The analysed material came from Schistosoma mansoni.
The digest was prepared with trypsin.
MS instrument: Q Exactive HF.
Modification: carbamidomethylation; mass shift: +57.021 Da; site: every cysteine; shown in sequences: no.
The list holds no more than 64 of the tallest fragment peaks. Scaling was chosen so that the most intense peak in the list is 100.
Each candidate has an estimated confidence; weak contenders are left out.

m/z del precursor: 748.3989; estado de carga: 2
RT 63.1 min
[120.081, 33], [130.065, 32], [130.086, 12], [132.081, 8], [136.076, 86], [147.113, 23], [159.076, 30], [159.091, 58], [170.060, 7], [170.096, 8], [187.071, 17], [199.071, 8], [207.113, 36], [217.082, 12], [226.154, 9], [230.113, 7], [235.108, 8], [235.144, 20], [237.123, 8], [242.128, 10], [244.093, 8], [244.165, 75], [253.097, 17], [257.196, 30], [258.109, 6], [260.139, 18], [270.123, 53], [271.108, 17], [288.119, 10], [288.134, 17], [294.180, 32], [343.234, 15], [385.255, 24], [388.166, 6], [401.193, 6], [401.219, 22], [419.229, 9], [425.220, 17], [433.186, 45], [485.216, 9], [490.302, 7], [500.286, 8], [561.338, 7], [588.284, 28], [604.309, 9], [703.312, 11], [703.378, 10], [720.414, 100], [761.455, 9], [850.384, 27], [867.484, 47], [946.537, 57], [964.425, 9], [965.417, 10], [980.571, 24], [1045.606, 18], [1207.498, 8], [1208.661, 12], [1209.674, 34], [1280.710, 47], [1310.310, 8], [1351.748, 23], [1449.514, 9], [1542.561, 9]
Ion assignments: y1 (147.113), y2 (244.165), y3 (343.234), y4 (490.302), y5 (561.338), y7 (761.455), y9 (946.537), y10 (1045.606), y11 (1208.661), b2 (288.134), y1-NH3 (130.086), y2-H2O (226.154), b2-H2O (270.123), b3-H2O (433.186), a2 (260.139), int SIAF (419.229), F immonium (120.081), Y immonium (136.076), W immonium (159.091)
Rank 1: WTYVGQSIAFVPK (confident, 99%)
Precursor error: -2.6 ppm | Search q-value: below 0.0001 | Species: Schistosoma mansoni | Order not shown by the fragments: W1-T2, G5-Q6, S7-I8
Apparently also in the isolation window: AYQEASEIAATQLFPTHPIR (3+, m/z 748.39): b2 (235.108), y3 (385.255), y6 (720.414), y7 (867.484), y8 (980.571), y10 (1209.674), y11 (1280.710), y12 (1351.748)